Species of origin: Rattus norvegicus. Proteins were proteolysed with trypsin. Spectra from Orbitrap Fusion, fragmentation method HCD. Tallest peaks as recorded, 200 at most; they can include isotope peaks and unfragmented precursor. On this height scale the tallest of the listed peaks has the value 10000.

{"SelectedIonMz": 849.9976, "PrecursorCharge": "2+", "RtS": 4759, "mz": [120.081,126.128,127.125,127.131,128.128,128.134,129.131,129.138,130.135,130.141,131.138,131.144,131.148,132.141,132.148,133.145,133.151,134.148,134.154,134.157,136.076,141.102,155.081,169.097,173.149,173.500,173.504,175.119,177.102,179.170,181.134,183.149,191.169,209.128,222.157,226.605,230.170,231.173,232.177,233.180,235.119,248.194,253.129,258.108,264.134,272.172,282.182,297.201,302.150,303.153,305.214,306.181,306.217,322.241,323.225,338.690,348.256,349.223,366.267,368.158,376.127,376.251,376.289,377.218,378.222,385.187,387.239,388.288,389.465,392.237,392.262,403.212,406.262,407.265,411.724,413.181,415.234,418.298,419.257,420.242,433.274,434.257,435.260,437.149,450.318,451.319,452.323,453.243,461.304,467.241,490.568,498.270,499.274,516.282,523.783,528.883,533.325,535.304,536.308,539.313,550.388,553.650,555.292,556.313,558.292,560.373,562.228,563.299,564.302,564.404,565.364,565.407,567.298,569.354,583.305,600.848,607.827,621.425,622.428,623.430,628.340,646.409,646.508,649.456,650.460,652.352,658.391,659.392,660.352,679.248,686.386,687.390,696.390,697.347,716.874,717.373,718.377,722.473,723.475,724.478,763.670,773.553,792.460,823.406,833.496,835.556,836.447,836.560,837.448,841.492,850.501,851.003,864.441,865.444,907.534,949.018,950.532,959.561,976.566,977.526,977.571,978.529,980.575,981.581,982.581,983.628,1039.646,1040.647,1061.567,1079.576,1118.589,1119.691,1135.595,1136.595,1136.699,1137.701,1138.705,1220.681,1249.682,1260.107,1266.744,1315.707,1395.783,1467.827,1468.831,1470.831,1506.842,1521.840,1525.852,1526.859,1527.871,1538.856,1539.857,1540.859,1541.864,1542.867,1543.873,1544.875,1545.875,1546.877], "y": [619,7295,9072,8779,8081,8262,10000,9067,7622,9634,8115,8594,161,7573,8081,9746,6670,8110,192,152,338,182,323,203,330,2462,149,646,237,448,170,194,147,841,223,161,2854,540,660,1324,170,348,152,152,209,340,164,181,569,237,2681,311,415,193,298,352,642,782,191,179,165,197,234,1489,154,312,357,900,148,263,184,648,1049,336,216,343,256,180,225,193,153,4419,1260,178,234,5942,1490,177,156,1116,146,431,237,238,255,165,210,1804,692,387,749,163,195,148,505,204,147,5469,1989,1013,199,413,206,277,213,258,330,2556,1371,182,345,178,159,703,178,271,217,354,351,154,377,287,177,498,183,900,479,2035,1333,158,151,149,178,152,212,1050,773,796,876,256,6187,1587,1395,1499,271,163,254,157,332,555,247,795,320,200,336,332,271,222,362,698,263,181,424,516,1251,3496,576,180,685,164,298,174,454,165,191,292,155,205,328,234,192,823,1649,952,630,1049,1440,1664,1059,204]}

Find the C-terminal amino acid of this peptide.
Lysine, i.e. K.

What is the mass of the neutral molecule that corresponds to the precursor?
(m/z − 1.00728) × 2 = 1697.981 Da.

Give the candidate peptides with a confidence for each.
[TMTpro]-EEPGFLTGLK[TMTpro], 99%

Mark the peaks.
y1 at 451.319; y2 at 564.404; y3 at 621.425; y4 at 722.473; y5 at 835.556; y7 at 1039.646; y8 at 1136.699; b1 at 434.257; b2 at 563.299; b3 at 660.352; b4 at 717.373; b5 at 864.441; b6 at 977.526; b8 at 1135.595; a1 at 406.262; a2 at 535.304; a5 at 836.447; prec-NH3²⁺ at 841.492; internal-PGF at 302.150; internal-PGFL at 415.234; internal-PGFLT at 516.282; immonium F at 120.081; intact tag at 305.214; reporter ion at 126.128; reporter ion at 127.125; reporter ion at 127.131; reporter ion at 128.128; reporter ion at 128.134; reporter ion at 129.131; reporter ion at 129.138; reporter ion at 130.135; reporter ion at 130.141; reporter ion at 131.138; reporter ion at 131.144; reporter ion at 131.148; reporter ion at 132.141; reporter ion at 132.148; reporter ion at 133.145; reporter ion at 133.151; reporter ion at 134.148; reporter ion at 134.154; reporter ion at 134.157; internal-PGF 13C at 303.153; intact tag 13C at 306.217; a1 13C at 407.265; b1 13C at 435.260; y1 13C at 452.323; a2 13C at 536.308; b2 13C at 564.302; y2 13C at 565.407; y3 13C at 622.428; y3 13C2 at 623.430; b4 13C at 718.377; y4 13C at 723.475; y4 13C2 at 724.478; y5 13C at 836.560; b5 13C at 865.444; y7 13C at 1040.647; b8 13C at 1136.595